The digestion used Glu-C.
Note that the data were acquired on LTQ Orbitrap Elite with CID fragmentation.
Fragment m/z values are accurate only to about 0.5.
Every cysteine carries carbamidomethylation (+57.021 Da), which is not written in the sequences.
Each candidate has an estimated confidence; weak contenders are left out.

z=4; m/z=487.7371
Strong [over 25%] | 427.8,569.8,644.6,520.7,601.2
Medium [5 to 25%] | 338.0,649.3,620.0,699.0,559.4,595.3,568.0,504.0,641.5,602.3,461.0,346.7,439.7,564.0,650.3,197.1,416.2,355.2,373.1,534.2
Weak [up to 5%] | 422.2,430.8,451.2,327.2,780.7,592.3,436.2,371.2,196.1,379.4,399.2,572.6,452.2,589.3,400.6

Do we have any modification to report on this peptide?
Modifications to report: none.

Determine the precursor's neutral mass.
1946.919 Da, calculated as (m/z − 1.00728) × 4.

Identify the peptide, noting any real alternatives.
* QIFYDFQKGEQKCKE, probability 99%

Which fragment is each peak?
y5++	346.7
b3-H2O	371.2
y10+++	427.8
y3	436.2
y7++	439.7
y8++	504.0
y12+++	520.7
y9++	568.0
y13+++	569.8
b14+++	601.2
b10-H2O++	620.0
y10++	641.5
b5-H2O	649.3
y11++	699.0

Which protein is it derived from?
Glutathione S-transferase 2 (gst2, O59827), residues 31 to 45.